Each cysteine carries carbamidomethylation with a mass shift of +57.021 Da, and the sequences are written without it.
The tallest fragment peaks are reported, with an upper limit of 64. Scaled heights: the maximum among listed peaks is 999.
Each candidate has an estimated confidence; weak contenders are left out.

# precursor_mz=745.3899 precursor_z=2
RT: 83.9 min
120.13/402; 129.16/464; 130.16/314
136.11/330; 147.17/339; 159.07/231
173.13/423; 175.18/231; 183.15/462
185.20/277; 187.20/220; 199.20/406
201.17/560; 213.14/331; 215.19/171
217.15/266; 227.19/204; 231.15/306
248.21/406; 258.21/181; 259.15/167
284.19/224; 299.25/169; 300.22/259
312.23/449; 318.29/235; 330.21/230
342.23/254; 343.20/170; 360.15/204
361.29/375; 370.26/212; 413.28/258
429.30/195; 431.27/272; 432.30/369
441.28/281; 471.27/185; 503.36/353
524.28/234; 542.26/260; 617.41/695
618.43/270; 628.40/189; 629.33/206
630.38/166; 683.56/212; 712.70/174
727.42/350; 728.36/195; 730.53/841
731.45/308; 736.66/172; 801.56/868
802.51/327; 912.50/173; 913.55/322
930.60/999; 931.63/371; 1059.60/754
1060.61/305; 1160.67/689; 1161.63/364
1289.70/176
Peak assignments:
mz,ion
147.17,y(1) +K
248.21,y(2) +T
361.29,y(3) +L
432.30,y(4) +A
503.36,y(5) +A
617.41,y(6) +N
730.53,y(7) +L
801.56,y(8) +A
930.60,y(9) +E
1059.60,y(10) +E
1160.67,y(11) +T
1289.70,y(12) +E
201.17,b(2) +LS
330.21,b(3) +E
431.27,b(4) +T
129.16,y(1)-H2O
912.50,y(9)-H2O
183.15,b(2)-H2O
312.23,b(3)-H2O
413.28,b(4)-H2O
542.26,b(5)-H2O
173.13,a(2)
736.66,precursor-H2O²⁺
618.43,y(6)+i
731.45,y(7)+i
802.51,y(8)+i
931.63,y(9)+i
1060.61,y(10)+i
1161.63,y(11)+i
Peptide: LSETEEALNAALTK [99%]
Mods: none; Molecular formula: C63H108N16O25; Error: -1.3 ppm; Matched intensity: 60%; Neutral mass: 1488.765 Da; Order not fixed by the main ion series: L1-S2

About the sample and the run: The sample material stems from Exaiptasia diaphana. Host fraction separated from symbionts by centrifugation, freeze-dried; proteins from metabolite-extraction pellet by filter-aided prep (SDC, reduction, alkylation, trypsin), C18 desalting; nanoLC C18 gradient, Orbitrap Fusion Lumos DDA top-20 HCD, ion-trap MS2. Cleavage enzyme: trypsin. Measured on Orbitrap Fusion Lumos (HCD). Fragment m/z values are accurate only to about 0.5.